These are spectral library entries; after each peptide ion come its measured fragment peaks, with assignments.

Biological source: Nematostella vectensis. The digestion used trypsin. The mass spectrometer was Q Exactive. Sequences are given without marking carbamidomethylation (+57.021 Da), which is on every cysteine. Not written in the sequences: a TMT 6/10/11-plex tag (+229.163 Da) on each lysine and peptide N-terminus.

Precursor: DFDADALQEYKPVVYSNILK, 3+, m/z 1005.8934
• 136.075 6% immonium Y
• 158.136 7%
• 176.159 12%
• 188.159 8%
• 197.128 6% int. PV
• 230.169 100% whole tag
• 248.180 5%
• 313.242 5%
• 345.196 23% b1
• 376.275 39% y1
• 386.259 4%
• 489.358 24% y2
• 492.264 6% b2
• 602.442 7% y3
• 607.291 37% b3
• 678.326 6% b4
• 716.484 7% y4
• 793.354 38% b5
• 803.516 13% y5
• 864.390 18% b6
• 966.579 17% y6
• 977.475 13% b7
• 1065.647 9% y7
• 1105.533 8% b8
• 1234.576 9% b9
• 1261.767 34% y9
• 1397.638 5% b10
• 1414.662 5%
• 1597.765 4%
• 1619.025 10% y10
• 1726.900 15% a11
• 1754.893 44% b11
• 1782.093 7% y11
• 1923.021 5% a13
• 1951.015 9% b13
• 2050.084 8% b14
• 2223.309 7% y15
• 2414.216 5% b17
• 2858.531 15%
• 2998.645 7%
Conf.: 99%

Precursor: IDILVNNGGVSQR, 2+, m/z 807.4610
• 175.119 25% y1
• 176.159 14%
• 188.159 9%
• 216.097 7% int. SQ
• 230.169 100% whole tag
• 315.258 20% a1
• 317.201 14%
• 343.253 20% b1
• 373.181 7% y3-NH3
• 376.274 10%
• 436.273 6%
• 458.280 65% b2
• 464.269 15%
• 536.304 13%
• 549.358 6%
• 571.363 24% b3
• 577.352 14%
• 664.383 8%
• 684.446 29% b4
• 717.361 6% y7
• 721.405 17%
• 762.398 44%
• 783.513 17% b5
• 798.468 6%
• 824.450 9%
• 831.403 16% y8
• 852.445 18%
• 897.557 7% b6
• 930.471 18% y9
• 950.460 8%
• 1037.492 14%
• 1043.555 19% y10
• 1125.642 9% b9
• 1156.639 36% y11
• 1271.665 32% y12
• 1384.747 8%
• 1438.769 8%
• 1455.794 17%
• 1456.792 56%
• 1596.886 18%
Conf.: 99%